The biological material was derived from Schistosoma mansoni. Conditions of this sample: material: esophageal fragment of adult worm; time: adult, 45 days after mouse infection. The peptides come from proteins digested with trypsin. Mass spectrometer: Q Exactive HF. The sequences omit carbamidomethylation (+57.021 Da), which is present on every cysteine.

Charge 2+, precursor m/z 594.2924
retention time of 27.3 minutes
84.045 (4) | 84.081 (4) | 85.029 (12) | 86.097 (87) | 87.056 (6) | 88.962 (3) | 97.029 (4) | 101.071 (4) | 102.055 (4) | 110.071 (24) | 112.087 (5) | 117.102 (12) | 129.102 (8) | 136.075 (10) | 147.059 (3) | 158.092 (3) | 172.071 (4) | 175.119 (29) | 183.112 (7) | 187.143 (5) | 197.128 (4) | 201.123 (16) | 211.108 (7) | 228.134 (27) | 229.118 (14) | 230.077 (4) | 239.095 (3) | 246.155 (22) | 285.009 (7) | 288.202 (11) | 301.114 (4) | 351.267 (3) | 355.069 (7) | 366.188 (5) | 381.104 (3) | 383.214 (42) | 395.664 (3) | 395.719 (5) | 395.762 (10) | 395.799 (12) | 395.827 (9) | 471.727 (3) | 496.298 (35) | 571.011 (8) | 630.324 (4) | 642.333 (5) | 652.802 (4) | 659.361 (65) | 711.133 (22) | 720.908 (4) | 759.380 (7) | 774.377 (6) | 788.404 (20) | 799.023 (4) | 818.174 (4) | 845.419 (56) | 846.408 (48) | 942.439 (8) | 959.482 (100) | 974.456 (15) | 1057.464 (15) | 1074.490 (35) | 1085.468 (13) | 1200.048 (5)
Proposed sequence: LDNGEYIHAR
How sure: very strong, 99%
Chemical formula: C51H78N16O17; Calculated monoisotopic mass: 1186.5731 Da; Error: -2.4 ppm; Explained intensity: 55%; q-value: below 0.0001; Source protein: Cysteine protease inhibitor (Cys, Q7YW72); Residues: 62-71; Organism: Schistosoma mansoni; Precursor neutral mass: 1186.570 Da; Order taken from the database: none
Peak assignments: 86.097 = immonium L/I, 659.361 = y5, 845.419 = y7, 383.214 = y3, 496.298 = y4, 1074.490 = y9, 175.119 = y1, 110.071 = immonium H, 246.155 = y2, 788.404 = y6, 201.123 = a2, 1057.464 = y9-NH3, 229.118 = b2, 136.075 = immonium Y, 211.108 = b2-H2O, 87.056 = immonium N, 366.188 = y3-NH3, 112.087 = immonium R-NH3, 642.333 = y5-NH3, 102.055 = immonium E, 172.071 = NG internal, 301.114 = NGE internal, 230.077 = DN internal, 84.045 = immonium E-H2O, 158.092 = y1-NH3